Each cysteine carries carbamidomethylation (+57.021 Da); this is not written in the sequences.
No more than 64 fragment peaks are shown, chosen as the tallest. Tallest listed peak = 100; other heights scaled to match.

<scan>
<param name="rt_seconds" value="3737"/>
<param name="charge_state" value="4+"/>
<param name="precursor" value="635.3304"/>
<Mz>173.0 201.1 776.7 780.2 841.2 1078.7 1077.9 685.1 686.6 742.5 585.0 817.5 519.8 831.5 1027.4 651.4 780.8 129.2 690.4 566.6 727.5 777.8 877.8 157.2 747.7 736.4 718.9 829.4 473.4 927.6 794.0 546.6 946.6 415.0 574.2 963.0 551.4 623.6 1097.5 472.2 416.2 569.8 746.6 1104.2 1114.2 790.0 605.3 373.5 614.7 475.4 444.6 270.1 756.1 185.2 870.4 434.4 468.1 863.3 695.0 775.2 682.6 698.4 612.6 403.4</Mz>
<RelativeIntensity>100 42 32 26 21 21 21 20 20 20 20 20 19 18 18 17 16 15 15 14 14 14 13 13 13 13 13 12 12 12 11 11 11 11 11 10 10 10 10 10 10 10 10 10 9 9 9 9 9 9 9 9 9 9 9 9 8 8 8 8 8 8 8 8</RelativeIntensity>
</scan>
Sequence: TVLATEATALMHGPDAAAAAAETARK [confident, 99%]
PTMs: none
Elemental formula: C107H180N32O37S
Calculated monoisotopic mass: 2537.2908 Da
Error: +0.7 ppm
Cleavages seen: 9 of 25
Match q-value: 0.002
Residues whose order the peaks leave open: T1-V2, L3-A4, E6-A7, L10-A18, A20-E22, T23-K26
Labelled peaks:
mz,ion
129.2,y1-H2O
173.0,a2
201.1,b2
475.4,y4
585.0,y18^3+
686.6,b7
718.9,y15^2+ or y22^3+
746.6,y7
817.5,y8
841.2,y17^2+
1027.4,y21^2+
1077.9,y22^2+

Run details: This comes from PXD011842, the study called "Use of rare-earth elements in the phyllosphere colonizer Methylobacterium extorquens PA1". Derived from Methylorubrum extorquens PA1. Sample details: strain: PA1; material: bacterial cells. Protease: trypsin. Measured on Orbitrap Fusion (HCD). The fragment scans are low resolution (about ±0.5 m/z).